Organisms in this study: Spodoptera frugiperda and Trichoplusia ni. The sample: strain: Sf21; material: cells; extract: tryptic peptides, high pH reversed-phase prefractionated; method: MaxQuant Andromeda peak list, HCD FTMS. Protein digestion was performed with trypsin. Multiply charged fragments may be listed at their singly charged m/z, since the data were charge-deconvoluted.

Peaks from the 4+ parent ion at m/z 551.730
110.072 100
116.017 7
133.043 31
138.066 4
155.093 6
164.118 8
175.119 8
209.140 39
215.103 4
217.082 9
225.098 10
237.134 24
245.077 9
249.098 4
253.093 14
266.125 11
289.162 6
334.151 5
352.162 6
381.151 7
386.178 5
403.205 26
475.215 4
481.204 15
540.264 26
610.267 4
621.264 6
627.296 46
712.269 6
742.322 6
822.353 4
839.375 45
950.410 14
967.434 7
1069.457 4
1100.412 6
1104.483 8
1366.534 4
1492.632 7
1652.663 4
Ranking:
1. HVDEAC[Carbamidomethyl]C[Carbamidomethyl]LDHQPDSHNNR, high
Intensity explained: 93%; Cleavages seen: 15 of 17; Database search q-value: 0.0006; Measured neutral mass: 2202.891 Da; Residues whose order the peaks leave open: H1-V2, C7-L8
Ions assigned: {"imm(H)": 110.07, "imm(C(cam))": 133.04, "y_1": 175.12, "a_2": 209.14, "internal VD": 215.10, "internal DE-28": 217.08, "internal SH": 225.10, "b_2": 237.13, "internal DE": 245.08, "internal DH": 253.09, "internal HQ": 266.13, "y_2": 289.16, "b_3-18": 334.15, "b_3": 352.16, "internal DHQ": 381.15, "y_3-17": 386.18, "y_3": 403.21, "y_8-18^2": 475.22, "b_4": 481.20, "y_4": 540.26, "y_10^2": 610.27, "y_5": 627.30, "b_6": 712.27, "y_6": 742.32, "y_7-17": 822.35, "y_7": 839.38, "y_8-17": 950.41, "y_8": 967.43, "b_9": 1100.41, "y_9": 1104.48, "y_12": 1492.63, "y_13": 1652.66}